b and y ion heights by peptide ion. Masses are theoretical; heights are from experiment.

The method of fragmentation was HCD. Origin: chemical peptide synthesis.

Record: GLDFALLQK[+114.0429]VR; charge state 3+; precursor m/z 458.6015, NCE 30
• [171.113,29%] b2
• [175.119,15%] y1
• [274.187,18%] y2
• [286.140,13%] b3
• [322.696,4%] y4++
• [379.238,11%] y5++
• [435.780,6%] y6++
• [471.298,5%] y7++
• [504.245,7%] b5
• [516.325,46%] y3
• [544.832,2%] y8++
• [617.329,5%] b6
• [644.384,100%] y4
• [757.468,93%] y5
• [870.552,43%] y6
• [941.589,25%] y7

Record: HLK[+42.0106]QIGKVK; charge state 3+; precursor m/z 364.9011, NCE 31
• [147.113,30%] y1
• [211.132,14%] b3++
• [216.152,4%] y4++
• [246.181,46%] y2
• [251.150,81%] b2
• [275.161,17%] b4++
• [374.276,9%] y3
• [421.256,64%] b3
• [421.777,4%] y7++
• [431.298,100%] y4
• [473.795,1%] b8++
• [544.382,24%] y5
• [549.314,63%] b4
• [662.398,5%] b5
• [672.440,2%] y6
• [719.420,6%] b6

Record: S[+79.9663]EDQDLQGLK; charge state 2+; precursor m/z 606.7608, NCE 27
• [147.113,41%] y1
• [260.197,12%] y2
• [317.218,51%] y3
• [401.227,6%] y7++
• [445.277,21%] y4
• [558.361,16%] y5
• [673.388,46%] y6
• [801.446,100%] y7
• [916.473,57%] y8
• [1045.516,11%] y9

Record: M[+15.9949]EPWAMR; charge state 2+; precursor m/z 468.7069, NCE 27
• [175.119,4%] y1
• [277.085,21%] b2
• [306.159,3%] y2
• [330.668,37%] y5++
• [377.197,10%] y3
• [563.276,10%] y4
• [660.329,100%] y5
• [789.371,4%] y6

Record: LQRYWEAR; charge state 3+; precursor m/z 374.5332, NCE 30
• [175.119,25%] y1
• [242.150,2%] b2
• [246.156,32%] y2
• [362.674,1%] y5++
• [374.200,4%] b5++
• [375.199,29%] y3
• [398.251,6%] b3
• [440.725,25%] y6++
• [504.754,100%] y7++
• [561.278,15%] y4
• [724.341,16%] y5

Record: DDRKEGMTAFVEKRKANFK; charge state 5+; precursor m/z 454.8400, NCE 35
• [147.113,74%] y1
• [231.061,6%] b2
• [240.134,16%] y4++
• [294.181,20%] y2
• [297.856,7%] y7+++
• [322.654,12%] b5++
• [340.870,2%] y8+++
• [351.164,9%] b6++
• [373.893,11%] y9+++
• [382.232,7%] y6++
• [387.162,6%] b3
• [408.224,8%] y3
• [416.685,13%] b7++
• [422.915,14%] y10+++
• [446.280,49%] y7++
• [446.594,5%] y11+++
• [467.208,15%] b8++
• [480.277,5%] y12+++
• [502.727,29%] b9++
• [510.801,100%] y8++
• [515.257,11%] b4
• [523.957,2%] y13+++
• [560.335,79%] y9++
• [576.261,11%] b10++
• [607.356,5%] y5
• [633.870,37%] y10++
• [644.300,3%] b5
• [669.388,16%] y11++
• [701.321,4%] b6
• [719.912,12%] y12++
• [763.457,3%] y6
• [832.362,2%] b7
• [891.552,3%] y7
• [1004.447,2%] b9
• [1020.595,3%] y8

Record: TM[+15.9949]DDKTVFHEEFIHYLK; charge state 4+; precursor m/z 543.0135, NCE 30
• [147.113,59%] y1
• [249.090,17%] b2
• [260.197,22%] y2
• [280.663,25%] y4++
• [364.117,12%] b3
• [405.877,28%] y9+++
• [410.739,7%] y6++
• [423.260,35%] y3
• [454.900,14%] y10+++
• [479.144,9%] b4
• [521.605,10%] y12+++
• [539.782,25%] y8++
• [546.245,9%] b9++
• [560.319,39%] y4
• [564.303,21%] y13+++
• [582.931,25%] b14+++
• [602.646,20%] y14+++
• [608.311,58%] y9++
• [640.988,100%] y15+++
• [673.403,10%] y5
• [675.288,28%] b11++
• [681.846,44%] y10++
• [731.380,14%] y11++
• [748.822,37%] b12++
• [781.904,24%] y12++
• [805.364,30%] b13++
• [807.355,10%] b7
• [820.472,14%] y6
• [873.893,11%] b14++
• [949.514,13%] y7
• [1078.557,12%] y8

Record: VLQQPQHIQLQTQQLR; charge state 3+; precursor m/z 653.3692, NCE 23
• [175.119,3%] y1
• [213.160,33%] b2
• [341.218,23%] b3
• [387.217,2%] y6++
• [416.262,3%] y3
• [443.759,3%] y7++
• [469.277,13%] b4
• [536.799,7%] b9++
• [544.320,8%] y4
• [593.341,6%] b10++
• [632.860,4%] y10++
• [645.368,12%] y5
• [657.370,5%] b11++
• [745.415,100%] y12++
• [773.426,9%] y6
• [809.445,37%] y13++
• [873.474,70%] y14++
• [886.510,9%] y7
• [930.016,11%] y15++
• [944.531,2%] b8
• [1014.569,4%] y8
• [1072.590,5%] b9

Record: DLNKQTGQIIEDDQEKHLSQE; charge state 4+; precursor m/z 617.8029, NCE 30
• [148.060,44%] y1
• [229.118,32%] b2
• [276.119,15%] y2
• [300.161,5%] b5++
• [343.161,7%] b3
• [350.685,5%] b6++
• [363.151,17%] y3
• [371.198,10%] y6++
• [379.196,5%] b7++
• [443.225,12%] b8++
• [471.256,7%] b4
• [499.749,7%] y8++
• [557.262,12%] y9++
• [590.283,10%] y15+++
• [599.315,17%] b5
• [613.294,20%] y5
• [614.776,20%] y10++
• [679.297,63%] y11++
• [700.362,7%] b6
• [709.350,12%] y18+++
• [735.839,100%] y12++
• [741.389,20%] y6
• [747.365,27%] y19+++
• [757.384,12%] b7
• [792.381,44%] y13++
• [856.410,7%] y14++
• [870.432,12%] y7
• [884.921,7%] y15++
• [885.442,32%] b8
• [935.445,7%] y16++
• [998.527,7%] b9
• [1228.544,10%] y10

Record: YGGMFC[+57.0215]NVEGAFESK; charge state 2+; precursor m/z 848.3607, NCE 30
• [147.113,12%] y1
• [221.092,13%] b2
• [234.145,44%] y2
• [278.114,100%] b3
• [363.187,21%] y3
• [409.154,14%] b4
• [510.256,36%] y4
• [556.222,8%] b5
• [570.753,5%] y10++
• [581.293,14%] y5
• [638.314,64%] y6
• [644.287,9%] y11++
• [709.808,2%] y12++
• [716.253,2%] b6
• [738.318,2%] y13++
• [766.829,2%] y14++
• [767.357,77%] y7
• [830.296,2%] b7
• [866.425,32%] y8
• [929.364,9%] b8
• [980.468,65%] y9
• [1058.407,2%] b9
• [1140.499,90%] y10
• [1186.466,2%] b11
• [1287.567,75%] y11
• [1333.534,2%] b12
• [1418.608,5%] y12
• [1475.629,6%] y13
• [1532.651,7%] y14

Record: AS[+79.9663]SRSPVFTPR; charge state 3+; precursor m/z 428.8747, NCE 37
• [175.119,41%] y1
• [239.043,2%] b2
• [272.172,48%] y2
• [358.708,3%] y6++
• [373.219,23%] y3
• [480.275,2%] y8++
• [520.288,100%] y4
• [523.791,12%] y9++
• [569.208,2%] b5
• [619.356,14%] y5
• [716.409,21%] y6
• [803.441,13%] y7

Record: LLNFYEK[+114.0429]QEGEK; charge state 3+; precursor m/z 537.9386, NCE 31
• [147.113,29%] y1
• [227.175,70%] b2
• [276.155,7%] y2
• [333.177,49%] y3
• [341.218,25%] b3
• [416.712,11%] y6++
• [462.219,40%] y4
• [481.233,9%] y7++
• [488.287,6%] b4
• [511.769,1%] b7++
• [562.765,65%] y8++
• [590.278,50%] y5
• [636.299,100%] y9++
• [651.350,3%] b5
• [693.320,76%] y10++
• [749.862,45%] y11++
• [780.393,3%] b6
• [832.416,51%] y6
• [961.458,67%] y7
• [1124.522,77%] y8
• [1271.590,12%] y9
• [1385.633,1%] y10

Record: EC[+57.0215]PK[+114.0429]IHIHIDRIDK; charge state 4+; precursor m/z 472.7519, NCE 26
• [147.113,2%] y1
• [266.166,1%] y4++
• [290.081,6%] b2
• [382.884,2%] y9+++
• [420.579,2%] y10+++
• [448.751,6%] y7++
• [501.291,2%] y11+++
• [505.293,5%] y8++
• [533.642,100%] y12+++
• [573.823,3%] y9++
• [581.298,4%] b13+++
• [586.986,3%] y13+++
• [630.365,2%] y10++
• [646.352,2%] y5
• [751.434,1%] y11++
• [759.436,4%] y6
• [896.495,1%] y7